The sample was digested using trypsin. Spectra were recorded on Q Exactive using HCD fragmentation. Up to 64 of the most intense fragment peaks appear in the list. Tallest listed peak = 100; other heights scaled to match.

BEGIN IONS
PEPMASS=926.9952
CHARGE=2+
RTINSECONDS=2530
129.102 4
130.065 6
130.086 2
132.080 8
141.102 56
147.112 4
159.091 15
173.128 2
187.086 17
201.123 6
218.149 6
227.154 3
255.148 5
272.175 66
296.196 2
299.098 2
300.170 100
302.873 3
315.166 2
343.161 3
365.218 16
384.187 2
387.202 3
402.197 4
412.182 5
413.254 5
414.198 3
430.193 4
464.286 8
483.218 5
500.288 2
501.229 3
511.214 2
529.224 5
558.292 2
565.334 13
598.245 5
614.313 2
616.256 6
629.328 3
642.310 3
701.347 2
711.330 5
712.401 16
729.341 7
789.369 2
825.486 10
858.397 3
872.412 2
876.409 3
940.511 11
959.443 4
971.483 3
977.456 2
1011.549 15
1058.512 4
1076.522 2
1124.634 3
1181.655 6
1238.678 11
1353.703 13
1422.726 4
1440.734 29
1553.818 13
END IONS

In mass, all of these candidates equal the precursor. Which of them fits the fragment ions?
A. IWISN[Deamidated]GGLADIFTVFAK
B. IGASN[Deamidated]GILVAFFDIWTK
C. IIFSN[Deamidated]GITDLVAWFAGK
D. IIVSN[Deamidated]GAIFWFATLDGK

Answer: A
Matched ions (b and y): 18 for A, 3 for B, 1 for C and 2 for D.

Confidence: almost certain
What each peak is: 300.170 b2 | 272.175 a2 | 1440.734 y14 | 712.401 y6 | 365.218 y3 | 159.091 immonium W | 1011.549 y9 | 1553.818 y15 | 1353.703 y13 | 565.334 y5 | 1238.678 y12 | 940.511 y8 | 825.486 y7 | 464.286 y4 | 201.123 y2-NH3 | 218.149 y2 | 1181.655 y11 | 413.254 b3 | 147.112 y1 | 1422.726 y14-H2O | 129.102 y1-H2O | 1124.634 y10 | 387.202 WIS internal | 343.161 N[Deamidated]GGL internal | 500.288 b4 | 130.086 y1-NH3